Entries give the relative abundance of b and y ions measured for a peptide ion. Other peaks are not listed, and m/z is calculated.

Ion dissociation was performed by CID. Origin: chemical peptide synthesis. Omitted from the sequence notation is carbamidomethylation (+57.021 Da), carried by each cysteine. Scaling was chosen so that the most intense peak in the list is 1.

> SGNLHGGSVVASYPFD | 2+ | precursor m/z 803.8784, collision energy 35
• 259.104		0.01 b3
• 281.113		0.02 y2
• 372.188		0.01 b4
• 378.166		0.74 y3
• 405.199		0.01 b9²⁺
• 490.251		0.02 b11²⁺
• 509.247		0.02 b5
• 541.229		0.24 y4
• 566.268		0.02 b6
• 615.299		0.06 b13²⁺
• 618.288		0.03 y12²⁺
• 623.290		0.03 b7
• 628.261		0.07 y5
• 699.298		0.14 y6
• 710.322		0.06 b8
• 737.360		0.52 b15²⁺
• 760.362		0.16 y15²⁺
• 809.390		0.02 b9
• 897.435		0.01 y8
• 908.458		0.26 b10
• 979.496		0.24 b11
• 984.467		0.04 y9
• 1041.489		0.02 y10
• 1066.528		0.23 b12
• 1098.510		0.03 y11
• 1229.591		1.00 b13
• 1235.569		0.01 y12
• 1326.644		0.01 b14
• 1348.653		0.01 y13

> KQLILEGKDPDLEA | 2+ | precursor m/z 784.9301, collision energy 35
• 257.161		0.03 b2
• 332.182		0.03 y3
• 370.245		0.09 b3
• 394.195		0.01 y7²⁺
• 447.209		0.01 y4
• 483.329		0.23 b4
• 487.227		0.01 y9²⁺
• 513.303		0.04 b9²⁺
• 544.261		0.36 y5
• 561.830		0.02 b10²⁺
• 596.413		0.24 b5
• 600.311		0.01 y11²⁺
• 619.343		0.13 b11²⁺
• 659.288		0.09 y6
• 675.885		0.52 b12²⁺
• 720.883		0.03 y13²⁺
• 725.456		0.37 b6
• 740.406		1.00 b13²⁺
• 787.383		0.01 y7
• 844.405		0.44 y8
• 910.572		0.21 b8
• 973.447		0.25 y9
• 1025.599		0.52 b9
• 1086.531		0.44 y10
• 1122.652		0.01 b10
• 1199.615		0.16 y11
• 1237.679		0.12 b11
• 1312.699		0.18 y12
• 1350.763		0.06 b12
• 1440.758		0.04 y13

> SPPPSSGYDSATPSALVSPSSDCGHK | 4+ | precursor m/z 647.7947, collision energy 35
• 185.092		0.06 b2
• 206.088		0.01 y5³⁺
• 235.099		0.01 y6³⁺
• 251.116		0.03 y4²⁺
• 264.110		0.05 y7³⁺
• 282.145		0.09 b3
• 284.172		0.01 y2
• 296.461		0.01 y8³⁺
• 308.629		0.01 y5²⁺
• 341.193		0.02 y3
• 352.145		0.02 y6²⁺
• 358.494		0.01 y10³⁺
• 379.198		0.01 b4
• 396.189		0.01 y11³⁺
• 444.187		0.28 y8²⁺
• 466.230		0.06 b5
• 481.230		0.18 y14³⁺
• 487.703		0.30 y9²⁺
• 501.224		0.14 y4
• 514.912		0.19 y15³⁺
• 537.238		0.07 y10²⁺
• 538.591		0.06 y16³⁺
• 553.262		0.04 b6
• 567.602		0.07 y17³⁺
• 593.780		0.27 y11²⁺
• 605.944		0.06 y18³⁺
• 610.283		0.13 b7
• 616.251		0.22 y5
• 629.298		1.00 y12²⁺
• 679.306		0.07 y20³⁺
• 703.283		0.06 y6
• 708.316		0.03 y21³⁺
• 737.327		0.01 y22³⁺
• 769.678		0.02 y23³⁺
• 771.865		0.33 y15²⁺
• 773.346		0.13 b8
• 790.315		0.56 y7
• 807.383		0.08 y16²⁺
• 834.380		0.08 y25³⁺
• 850.899		0.03 y17²⁺
• 887.368		0.19 y8
• 888.373		0.24 b9
• 908.413		0.04 y18²⁺
• 974.400		0.07 y9
• 975.405		0.09 b10
• 989.944		0.01 y19²⁺
• 1018.455		0.01 y20²⁺
• 1046.443		0.08 b11
• 1061.971		0.01 y21²⁺
• 1073.468		0.01 y10
• 1105.487		0.01 y22²⁺
• 1147.490		0.04 b12

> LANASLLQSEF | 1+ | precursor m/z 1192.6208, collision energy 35
• 370.208		0.01 b4
• 457.241		0.03 b5
• 510.219		0.07 y4
• 570.325		0.15 b6
• 623.304		0.16 y5
• 683.409		0.41 b7
• 736.388		0.09 y6
• 811.467		0.69 b8
• 823.420		0.11 y7
• 894.457		0.10 y8
• 898.499		0.40 b9
• 1008.500		0.18 y9
• 1027.542		1.00 b10
• 1079.537		0.02 y10

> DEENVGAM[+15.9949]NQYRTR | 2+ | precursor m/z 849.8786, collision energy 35
• 245.077		0.01 b2
• 276.167		0.02 y2
• 374.119		0.02 b3
• 432.268		0.02 y3
• 488.162		0.02 b4
• 492.738		0.02 y7²⁺
• 528.256		0.01 y8²⁺
• 556.767		0.03 y9²⁺
• 587.231		0.09 b5
• 595.331		0.01 y4
• 606.301		0.03 y10²⁺
• 644.252		0.01 b6
• 663.323		0.23 y11²⁺
• 712.299		0.01 b12²⁺
• 715.289		0.01 b7
• 723.390		0.03 y5
• 727.844		0.29 y12²⁺
• 792.365		1.00 y13²⁺
• 837.433		0.06 y6
• 862.325		0.01 b8
• 976.368		0.01 b9
• 984.468		0.01 y7
• 1104.426		0.01 b10
• 1112.527		0.02 y9
• 1325.638		0.01 y11
• 1423.591		0.01 b12
• 1454.681		0.01 y12
• 1524.638		0.03 b13
• 1583.723		0.01 y13

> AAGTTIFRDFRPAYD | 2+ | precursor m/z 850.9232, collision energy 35
• 297.108		0.02 y2
• 301.151		0.01 b4
• 368.145		0.01 y3
• 402.198		0.01 b5
• 442.201		0.01 y7²⁺
• 465.198		0.04 y4
• 467.243		0.01 b9²⁺
• 515.282		0.01 b6
• 520.251		0.01 y8²⁺
• 540.777		0.01 b10²⁺
• 593.786		0.01 y9²⁺
• 618.828		0.10 b11²⁺
• 621.299		0.04 y5
• 650.328		0.01 y10²⁺
• 662.351		0.01 b7
• 667.354		0.01 b12²⁺
• 700.852		0.01 y11²⁺
• 702.873		0.02 b13²⁺
• 751.375		0.03 y12²⁺
• 768.367		0.91 y6
• 779.886		0.03 y13²⁺
• 784.404		0.32 b14²⁺
• 815.405		0.02 y14²⁺
• 818.452		0.05 b8
• 883.394		0.04 y7
• 933.479		1.00 b9
• 1039.496		0.01 y8
• 1080.547		0.04 b10
• 1186.564		0.01 y9
• 1236.648		0.02 b11
• 1299.648		0.01 y10
• 1333.701		0.01 b12
• 1400.696		0.01 y11
• 1404.738		0.01 b13
• 1558.765		0.01 y13
• 1567.802		0.01 b14

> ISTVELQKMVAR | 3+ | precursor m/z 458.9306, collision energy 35
• 173.116		0.09 y3²⁺
• 175.119		0.01 y1
• 201.123		0.17 b2
• 238.636		0.01 y4²⁺
• 246.156		0.02 y2
• 302.171		0.01 b3
• 302.684		0.01 y5²⁺
• 345.224		0.04 y3
• 401.239		0.03 b4
• 423.255		0.04 y7²⁺
• 450.263		0.17 b8²⁺
• 476.265		0.02 y4
• 487.776		0.08 y8²⁺
• 515.784		0.01 b9²⁺
• 530.282		0.01 b5
• 537.310		0.17 y9²⁺
• 565.318		0.02 b10²⁺
• 587.834		1.00 y10²⁺
• 631.350		0.53 y11²⁺
• 643.366		0.01 b6
• 732.419		0.01 y6
• 771.425		0.01 b7
• 845.503		0.01 y7
• 1030.560		0.01 b9

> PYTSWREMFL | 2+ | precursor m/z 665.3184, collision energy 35
• 261.123		0.17 b2
• 279.170		0.20 y2
• 348.181		0.01 y5²⁺
• 362.171		0.09 b3
• 396.195		0.03 b6²⁺
• 410.211		0.03 y3
• 441.221		0.01 y6²⁺
• 449.203		0.03 b4
• 460.717		0.05 b7²⁺
• 484.737		0.01 y7²⁺
• 526.237		0.25 b8²⁺
• 535.260		0.03 y8²⁺
• 539.253		0.03 y4
• 599.771		1.00 b9²⁺
• 616.792		0.06 y9²⁺
• 635.282		0.06 b5
• 695.354		0.11 y5
• 791.383		0.12 b6
• 881.434		0.14 y6
• 920.426		0.09 b7
• 968.466		0.25 y7
• 1051.467		0.35 b8
• 1069.514		0.56 y8
• 1198.535		0.04 b9
• 1232.577		0.06 y9

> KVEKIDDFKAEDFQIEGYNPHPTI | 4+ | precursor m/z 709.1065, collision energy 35
• 200.136		0.01 b5³⁺
• 228.171		0.01 b2
• 233.150		0.01 y2
• 234.134		0.01 y4²⁺
• 238.478		0.01 b6³⁺
• 243.158		0.02 b4²⁺
• 276.820		0.01 b7³⁺
• 282.661		0.01 y5²⁺
• 330.202		0.07 y3
• 339.682		0.01 y6²⁺
• 357.213		0.02 b3
• 368.541		0.01 b9³⁺
• 392.220		0.01 b10³⁺
• 414.727		0.02 b7²⁺
• 421.214		0.03 y7²⁺
• 435.235		0.01 b11³⁺
• 449.725		0.05 y8²⁺
• 467.261		0.09 y4
• 473.577		0.01 b12³⁺
• 485.308		0.01 b4
• 488.261		0.02 b8²⁺
• 514.246		0.10 y9²⁺
• 522.600		0.02 b13³⁺
• 552.308		0.04 b9²⁺
• 564.314		0.38 y5
• 565.286		0.50 b14³⁺
• 570.788		0.11 y10²⁺
• 598.392		0.06 b5
• 602.981		0.21 b15³⁺
• 620.304		0.01 y16³⁺
• 634.817		0.05 y11²⁺
• 645.995		0.32 b16³⁺
• 652.348		0.07 b11²⁺
• 665.002		0.32 b17³⁺
• 669.327		0.02 y17³⁺
• 678.357		0.20 y6
• 707.669		0.01 y18³⁺
• 713.419		0.03 b6
• 746.011		0.03 y19³⁺
• 765.865		0.07 y13²⁺
• 783.396		0.11 b13²⁺
• 783.706		0.11 y20³⁺
• 789.722		0.01 b20³⁺
• 826.404		0.02 y21³⁺
• 828.446		0.03 b7
• 830.386		0.04 y14²⁺
• 841.420		0.19 y7
• 847.425		1.00 b14²⁺
• 865.905		0.01 y15²⁺
• 867.759		0.01 b22³⁺
• 898.442		0.71 y8
• 901.441		0.07 b23³⁺
• 903.967		0.58 b15²⁺
• 968.489		0.22 b16²⁺
• 975.515		0.01 b8
• 996.999		0.23 b17²⁺
• 1003.486		0.01 y17²⁺
• 1027.484		0.36 y9
• 1061.000		0.01 y18²⁺
• 1078.531		0.06 b18²⁺
• 1103.609		0.02 b9
• 1118.513		0.01 y19²⁺
• 1135.552		0.03 b19²⁺
• 1140.568		0.09 y10
• 1174.647		0.01 b10
• 1239.103		0.01 y21²⁺
• 1252.608		0.01 b21²⁺
• 1268.627		0.01 y11
• 1303.624		0.01 y22²⁺
• 1303.689		0.01 b11
• 1351.658		0.01 b23²⁺
• 1415.695		0.01 y12
• 1418.716		0.01 b12
• 1530.722		0.01 y13
• 1565.785		0.01 b13
• 1693.843		0.01 b14
• 1730.802		0.01 y15

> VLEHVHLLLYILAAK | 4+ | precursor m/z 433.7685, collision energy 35
• 145.097		0.01 y3²⁺
• 147.113		0.03 y1
• 201.639		0.15 y4²⁺
• 213.160		0.01 b2
• 218.150		0.06 y2
• 239.134		0.01 b6³⁺
• 240.134		0.01 b4²⁺
• 258.181		0.07 y5²⁺
• 289.187		0.55 y3
• 289.668		0.55 b5²⁺
• 314.524		0.01 b8³⁺
• 339.713		0.01 y6²⁺
• 342.202		0.01 b3
• 352.218		0.01 b9³⁺
• 358.198		0.01 b6²⁺
• 385.581		0.01 y10³⁺
• 396.255		0.01 y7²⁺
• 402.271		1.00 y4
• 406.573		0.02 b10³⁺
• 452.797		0.01 y8²⁺
• 471.282		0.05 b8²⁺
• 479.261		0.01 b4
• 509.339		0.01 y9²⁺
• 515.355		0.13 y5
• 544.999		0.01 y14³⁺
• 578.330		0.01 b5
• 609.356		1.00 b10²⁺
• 627.403		0.01 y11²⁺
• 665.898		0.84 b11²⁺
• 678.419		0.02 y6
• 715.389		0.01 b6
• 722.440		0.10 b12²⁺
• 757.958		0.01 b13²⁺
• 760.453		0.01 y13²⁺
• 791.503		0.01 y7
• 793.477		0.01 b14²⁺
• 828.473		0.01 b7
• 904.587		0.01 y8
• 941.557		0.01 b8
• 1054.641		0.01 b9
• 1217.704		0.01 b10

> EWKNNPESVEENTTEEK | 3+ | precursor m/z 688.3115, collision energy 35
• 276.155		0.25 y2
• 304.150		0.01 y5²⁺
• 316.129		0.06 b2
• 361.172		0.01 y6²⁺
• 385.185		0.01 b6²⁺
• 405.198		0.25 y3
• 425.693		0.06 y7²⁺
• 444.224		0.01 b3
• 449.706		0.14 b7²⁺
• 490.214		0.17 y8²⁺
• 493.222		0.03 b8²⁺
• 506.246		0.41 y4
• 539.749		0.14 y9²⁺
• 542.757		0.24 b9²⁺
• 583.265		0.24 y10²⁺
• 607.278		0.76 b10²⁺
• 607.293		0.76 y5
• 671.799		0.49 b11²⁺
• 672.310		0.31 b5
• 696.312		0.13 y12²⁺
• 721.336		0.74 y6
• 728.821		0.07 b12²⁺
• 753.334		0.01 y13²⁺
• 769.363		0.06 b6
• 779.344		0.11 b13²⁺
• 829.868		0.13 b14²⁺
• 850.379		0.99 y7
• 874.403		0.17 y15²⁺
• 894.390		0.29 b15²⁺
• 898.405		0.13 b7
• 958.911		0.19 b16²⁺
• 967.442		0.22 y16²⁺
• 979.421		1.00 y8
• 985.437		0.03 b8
• 1078.490		0.27 y9
• 1084.506		0.04 b9
• 1165.522		0.53 y10
• 1213.548		0.01 b10
• 1294.564		0.02 y11

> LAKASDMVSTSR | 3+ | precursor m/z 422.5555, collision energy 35
• 157.115		0.01 b3²⁺
• 175.119		0.01 y1
• 182.103		0.01 y3²⁺
• 185.128		0.01 b2
• 192.634		0.01 b4²⁺
• 225.619		0.10 y4²⁺
• 262.151		0.05 y2
• 275.153		0.11 y5²⁺
• 293.663		0.02 b6²⁺
• 313.223		0.10 b3
• 340.673		0.01 y6²⁺
• 359.184		0.12 b7²⁺
• 363.199		0.12 y3
• 398.187		0.01 y7²⁺
• 408.718		0.80 b8²⁺
• 441.703		0.01 y8²⁺
• 450.231		1.00 y4
• 452.234		0.09 b9²⁺
• 471.293		0.01 b5
• 477.221		0.01 y9²⁺
• 502.758		0.02 b10²⁺
• 541.269		0.05 y10²⁺
• 546.274		0.01 b11²⁺
• 549.299		0.09 y5
• 576.788		0.01 y11²⁺
• 586.320		0.03 b6
• 680.340		0.01 y6
• 717.360		0.28 b7
• 816.428		0.06 b8
• 903.460		0.01 b9

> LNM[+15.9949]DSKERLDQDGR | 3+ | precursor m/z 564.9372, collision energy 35
• 175.119		0.02 y1
• 228.134		0.12 b2
• 232.140		0.46 y2
• 238.117		0.01 y4²⁺
• 347.167		0.05 y3
• 352.172		0.01 y6²⁺
• 353.165		0.01 b6²⁺
• 375.170		0.04 b3
• 430.223		0.12 y7²⁺
• 475.226		0.41 y4
• 490.197		0.09 b4
• 494.744		0.15 y8²⁺
• 495.737		0.10 b8²⁺
• 590.253		0.08 y5
• 602.307		0.38 y10²⁺
• 609.793		0.60 b10²⁺
• 659.821		0.50 y11²⁺
• 673.822		0.04 b11²⁺
• 703.337		0.06 y6
• 705.324		0.03 b6
• 731.336		1.00 b12²⁺
• 733.339		0.82 y12²⁺
• 759.846		0.04 b13²⁺
• 790.360		0.23 y13²⁺
• 834.366		0.02 b7
• 859.438		0.01 y7
• 990.467		0.01 b8
• 1103.551		0.01 b9
• 1116.576		0.01 y9